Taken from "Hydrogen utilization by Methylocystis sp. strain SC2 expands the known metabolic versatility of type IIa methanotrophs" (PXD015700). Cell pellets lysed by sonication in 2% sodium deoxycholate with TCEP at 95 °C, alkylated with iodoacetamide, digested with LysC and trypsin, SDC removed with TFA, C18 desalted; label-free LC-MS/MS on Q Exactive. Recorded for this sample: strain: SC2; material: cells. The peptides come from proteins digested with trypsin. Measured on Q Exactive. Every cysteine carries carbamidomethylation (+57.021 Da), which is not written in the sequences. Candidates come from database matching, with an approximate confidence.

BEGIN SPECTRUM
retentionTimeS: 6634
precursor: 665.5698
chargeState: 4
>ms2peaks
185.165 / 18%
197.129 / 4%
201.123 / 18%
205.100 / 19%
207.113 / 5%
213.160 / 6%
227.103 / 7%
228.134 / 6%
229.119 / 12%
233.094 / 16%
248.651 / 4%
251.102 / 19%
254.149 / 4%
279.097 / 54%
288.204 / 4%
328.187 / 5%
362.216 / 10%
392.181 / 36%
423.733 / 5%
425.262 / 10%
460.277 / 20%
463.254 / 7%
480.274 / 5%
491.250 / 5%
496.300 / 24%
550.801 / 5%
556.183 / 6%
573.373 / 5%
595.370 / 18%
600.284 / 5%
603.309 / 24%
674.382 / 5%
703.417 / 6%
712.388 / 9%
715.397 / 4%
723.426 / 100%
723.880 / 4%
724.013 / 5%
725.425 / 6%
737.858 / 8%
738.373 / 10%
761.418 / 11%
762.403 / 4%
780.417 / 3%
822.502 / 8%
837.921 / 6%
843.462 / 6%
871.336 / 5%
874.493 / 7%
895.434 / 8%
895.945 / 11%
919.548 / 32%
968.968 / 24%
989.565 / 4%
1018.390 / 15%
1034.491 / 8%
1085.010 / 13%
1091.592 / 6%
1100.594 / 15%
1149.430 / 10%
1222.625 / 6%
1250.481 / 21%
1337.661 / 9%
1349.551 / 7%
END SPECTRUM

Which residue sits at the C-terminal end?
That is arginine (R).

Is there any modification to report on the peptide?
The answer is no.

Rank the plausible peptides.
YDLVTMFDSLHDMGDPVGAVAHIR
Confidence in the match: firm

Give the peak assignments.
y2 288.204, y3 425.262, y4 496.300, y4++ 248.651, y5 595.370, y7 723.426, y7++ 362.216, y8 822.502, y9 919.548, y9++ 460.277, y11 1091.592, y12 1222.625, y13 1337.661, y14++ 737.858, y16++ 837.921, y17++ 895.434, y18++ 968.968, y19++ 1034.491, y20++ 1085.010, b2 279.097, b3 392.181, b4 491.250, y12-NH3++ 603.309, a2 251.102, a4 463.254, int LV-CO 185.165, int PV 197.129, int VT 201.123, int TM-CO 205.100, int LV 213.160, int VGA 228.134, int DL 229.119, int TM 233.094, int PVG 254.149, int DLV 328.187
Likely co-fragmented peptide: NHRPDLILMDIQLPEISGLEVTR, charge 4, m/z 665.61; its peaks: y6 674.382, y7 761.418, y8 874.493, y10 1100.594